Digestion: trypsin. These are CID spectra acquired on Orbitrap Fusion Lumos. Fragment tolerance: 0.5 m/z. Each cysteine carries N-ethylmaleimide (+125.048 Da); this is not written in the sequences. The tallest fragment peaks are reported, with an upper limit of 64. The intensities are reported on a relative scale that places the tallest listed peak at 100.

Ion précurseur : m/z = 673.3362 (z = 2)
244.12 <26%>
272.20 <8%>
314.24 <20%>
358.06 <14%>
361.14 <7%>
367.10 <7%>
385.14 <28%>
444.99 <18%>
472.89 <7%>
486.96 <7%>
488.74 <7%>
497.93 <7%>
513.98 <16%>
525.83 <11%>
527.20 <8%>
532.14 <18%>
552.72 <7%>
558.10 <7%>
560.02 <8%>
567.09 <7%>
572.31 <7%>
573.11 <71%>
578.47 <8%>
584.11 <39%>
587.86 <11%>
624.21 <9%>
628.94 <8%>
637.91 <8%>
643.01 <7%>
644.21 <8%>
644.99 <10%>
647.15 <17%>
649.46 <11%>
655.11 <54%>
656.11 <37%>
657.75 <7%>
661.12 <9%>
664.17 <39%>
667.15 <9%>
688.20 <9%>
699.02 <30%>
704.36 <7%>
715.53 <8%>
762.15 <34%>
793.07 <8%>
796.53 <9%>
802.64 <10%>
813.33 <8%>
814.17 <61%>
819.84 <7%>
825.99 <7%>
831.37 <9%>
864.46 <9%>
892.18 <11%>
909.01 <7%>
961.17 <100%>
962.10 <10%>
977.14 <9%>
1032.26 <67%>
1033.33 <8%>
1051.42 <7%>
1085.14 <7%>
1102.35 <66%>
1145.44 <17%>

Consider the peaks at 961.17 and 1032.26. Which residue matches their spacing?
The interval measures 71.09 and matches alanine (A), residue mass 71.04.

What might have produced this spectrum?
SLLAFDDPENPK
Conf.: 0.99

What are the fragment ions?
244.12: y2, 358.06: y3, 367.10: b4-H2O, 385.14: b4, 486.96: y4, 532.14: b5, 567.09: y5-NH3, 573.11: y10^2, 584.11: y5, 647.15: b6, 664.17: prec-H2O^2, 699.02: y6, 762.15: b7, 814.17: y7, 961.17: y8, 962.10: y8 iso1, 1032.26: y9, 1033.33: y9 iso1, 1102.35: b10, 1145.44: y10

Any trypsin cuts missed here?
Zero missed sites.

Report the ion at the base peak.
m/z 961.17 is y8: the last 8 residues (FDDPENPK), charge 1+.

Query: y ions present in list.
y2, y3, y4, y5, y6, y7, y8, y9 and y10.

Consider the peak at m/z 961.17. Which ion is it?
The peak at m/z 961.17 is the ion y8, which here means the last 8 residues (FDDPENPK), charge 1+.